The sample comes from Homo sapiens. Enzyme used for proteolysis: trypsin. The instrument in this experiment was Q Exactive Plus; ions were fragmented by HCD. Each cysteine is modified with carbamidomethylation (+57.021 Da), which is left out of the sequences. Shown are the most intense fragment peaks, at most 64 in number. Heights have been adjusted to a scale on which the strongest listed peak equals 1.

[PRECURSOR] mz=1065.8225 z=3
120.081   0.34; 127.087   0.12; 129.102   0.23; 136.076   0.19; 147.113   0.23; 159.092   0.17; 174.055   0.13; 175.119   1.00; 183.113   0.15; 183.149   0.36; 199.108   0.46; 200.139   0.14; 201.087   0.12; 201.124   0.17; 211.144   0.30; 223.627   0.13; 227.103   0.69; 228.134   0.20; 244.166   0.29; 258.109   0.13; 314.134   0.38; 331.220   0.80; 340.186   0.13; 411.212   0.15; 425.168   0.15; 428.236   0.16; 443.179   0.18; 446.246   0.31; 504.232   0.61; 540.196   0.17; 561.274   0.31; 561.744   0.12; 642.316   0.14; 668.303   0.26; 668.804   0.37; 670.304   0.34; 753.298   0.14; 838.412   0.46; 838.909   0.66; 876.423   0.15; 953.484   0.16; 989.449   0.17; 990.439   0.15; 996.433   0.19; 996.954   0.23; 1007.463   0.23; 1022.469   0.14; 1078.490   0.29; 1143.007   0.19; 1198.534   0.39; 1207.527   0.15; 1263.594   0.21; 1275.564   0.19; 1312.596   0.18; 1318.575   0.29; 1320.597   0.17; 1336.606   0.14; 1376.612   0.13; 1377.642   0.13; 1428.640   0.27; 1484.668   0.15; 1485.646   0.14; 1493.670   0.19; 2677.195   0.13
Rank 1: LPESENLQEFW(diox)DNLIGGVDMVTDDDRR
Confidence: fairly confident
Modified residues: dioxidation on W11
Monoisotopic mass: 3194.4462 Da
Mass error: -0.2 ppm
Stretches of unproven order: L1-P2, S4-E5, L7-Q8, F10-D12, N13-I15, G16-V18, V21-D23
Labelled peaks:
m/z 175.119: y1
m/z 331.220: y2
m/z 446.246: y3
m/z 223.627: y3^2
m/z 561.274: y4
m/z 876.423: y7
m/z 1007.463: y8
m/z 504.232: y8^2
m/z 561.744: y9^2
m/z 668.303: y12^2
m/z 838.412: y15^2
m/z 1078.490: y18^2
m/z 1143.007: y19^2
m/z 1263.594: y21^2
m/z 1320.597: y22^2
m/z 1428.640: y24^2
m/z 211.144: b2
m/z 340.186: b3
m/z 670.304: b6
m/z 428.236: y3-H2O
m/z 989.449: y8-H2O
m/z 990.439: y8-NH3
m/z 1318.575: y12-NH3
m/z 996.433: y17-NH3^2
m/z 1198.534: y20-NH3^2
m/z 1376.612: y23-NH3^2
m/z 1484.668: y25-NH3^2
m/z 1022.469: b9-H2O
m/z 183.149: a2
m/z 183.113: int VT-H2O
m/z 199.108: int PE-CO
m/z 200.139: int NL-CO
m/z 201.124: int VT
m/z 227.103: int PE
m/z 228.134: int NL
m/z 258.109: int QE
m/z 314.134: int PES
m/z 443.179: int PESE
m/z 120.081: imm F
m/z 159.092: imm W
m/z 668.804: y12^2 iso1
m/z 838.909: y15^2 iso1